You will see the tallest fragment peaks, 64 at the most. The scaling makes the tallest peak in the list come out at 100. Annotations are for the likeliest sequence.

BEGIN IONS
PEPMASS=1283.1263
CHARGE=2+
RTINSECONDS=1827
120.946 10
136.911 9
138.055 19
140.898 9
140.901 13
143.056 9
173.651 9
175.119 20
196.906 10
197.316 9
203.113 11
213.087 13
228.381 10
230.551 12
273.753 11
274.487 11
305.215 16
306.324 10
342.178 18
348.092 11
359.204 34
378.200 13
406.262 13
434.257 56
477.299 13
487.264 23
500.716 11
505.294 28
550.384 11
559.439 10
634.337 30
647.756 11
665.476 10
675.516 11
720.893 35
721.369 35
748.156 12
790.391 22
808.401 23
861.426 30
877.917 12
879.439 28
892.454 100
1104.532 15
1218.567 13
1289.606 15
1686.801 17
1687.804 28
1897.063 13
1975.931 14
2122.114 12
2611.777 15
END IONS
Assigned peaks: {"y1": 175.119, "y3": 359.204, "y4": 487.264, "y7": 892.454, "y9": 1104.532, "y11": 1218.567, "y12": 1289.606, "y16": 1686.801, "b1": 434.257, "b2": 505.294, "b3": 634.337, "b4": 721.369, "b5": 808.401, "b6": 879.439, "y3-NH3": 342.178, "b5-H2O": 790.391, "b6-H2O": 861.426, "a1": 406.262, "a2": 477.299, "int. PD": 213.087, "intact tag": 305.215, "y16 isotope": 1687.804}
First choice: (+304.21)-EAESSAPTAQAGGPDYLEQPSR 0.99
Mods: a TMTpro tag on the N-terminus | Theoretical neutral mass: 2564.2315 Da | Intensity explained: 62% | Protein match: Ubiquitin carboxyl-terminal hydrolase 25 (Usp25, A0A8I5ZPF8) | Protein positions: 725-746 | Protein's organism: Rattus norvegicus

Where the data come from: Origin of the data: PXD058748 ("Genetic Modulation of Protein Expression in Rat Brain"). The analysed material came from Rattus norvegicus. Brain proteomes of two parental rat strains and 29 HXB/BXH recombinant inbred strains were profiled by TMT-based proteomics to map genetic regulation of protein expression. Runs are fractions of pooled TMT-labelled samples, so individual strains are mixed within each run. Digest: trypsin. Instrument: Orbitrap Fusion (fragmentation by HCD).